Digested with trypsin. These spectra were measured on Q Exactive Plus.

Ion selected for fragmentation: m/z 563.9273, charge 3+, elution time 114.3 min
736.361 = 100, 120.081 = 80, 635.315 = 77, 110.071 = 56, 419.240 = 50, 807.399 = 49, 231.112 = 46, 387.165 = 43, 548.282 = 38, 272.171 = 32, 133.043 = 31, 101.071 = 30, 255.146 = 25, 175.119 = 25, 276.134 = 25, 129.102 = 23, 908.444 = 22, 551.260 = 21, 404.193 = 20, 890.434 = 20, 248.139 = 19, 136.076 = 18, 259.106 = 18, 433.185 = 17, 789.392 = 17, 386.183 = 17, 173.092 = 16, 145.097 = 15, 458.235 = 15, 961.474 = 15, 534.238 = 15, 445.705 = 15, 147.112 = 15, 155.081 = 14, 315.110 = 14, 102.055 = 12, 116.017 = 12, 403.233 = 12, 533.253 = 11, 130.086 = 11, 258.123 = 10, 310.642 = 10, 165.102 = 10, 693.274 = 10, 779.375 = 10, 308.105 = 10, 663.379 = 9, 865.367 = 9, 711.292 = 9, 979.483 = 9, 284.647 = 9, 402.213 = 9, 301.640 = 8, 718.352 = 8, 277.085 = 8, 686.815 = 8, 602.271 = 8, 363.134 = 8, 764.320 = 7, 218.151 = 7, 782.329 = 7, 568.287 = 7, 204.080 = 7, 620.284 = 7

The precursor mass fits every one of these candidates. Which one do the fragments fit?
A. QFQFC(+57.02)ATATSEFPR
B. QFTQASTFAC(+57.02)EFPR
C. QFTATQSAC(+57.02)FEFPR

Final answer: A, QFQFC(+57.02)ATATSEFPR. How many b and y ions does each candidate match? 14 for A, 5 for B and 5 for C.

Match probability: 99%
Fragment ions:
* 101.071 = a1
* 102.055 = imm(E)
* 120.081 = imm(F)
* 133.043 = imm(C(cam))
* 145.097 = internal AT-CO
* 155.081 = internal AT-H2O
* 173.092 = internal AT
* 175.119 = y1
* 248.139 = a2
* 255.146 = y2-NH3
* 258.123 = b2-H2O
* 259.106 = b2-NH3
* 272.171 = y2
* 276.134 = b2
* 308.105 = internal FC(+57.02)
* 386.183 = b3-H2O
* 387.165 = b3-NH3
* 402.213 = y3-NH3
* 404.193 = b3
* 419.240 = y3
* 533.253 = b4-H2O
* 534.238 = b4-NH3
* 548.282 = y4
* 551.260 = b4
* 635.315 = y5
* 693.274 = b5-H2O
* 711.292 = b5
* 718.352 = y6-H2O
* 736.361 = y6
* 764.320 = b6-H2O
* 782.329 = b6
* 789.392 = y7-H2O
* 807.399 = y7
* 865.367 = b7-H2O
* 890.434 = y8-H2O
* 908.444 = y8
* 961.474 = y9-H2O
* 979.483 = y9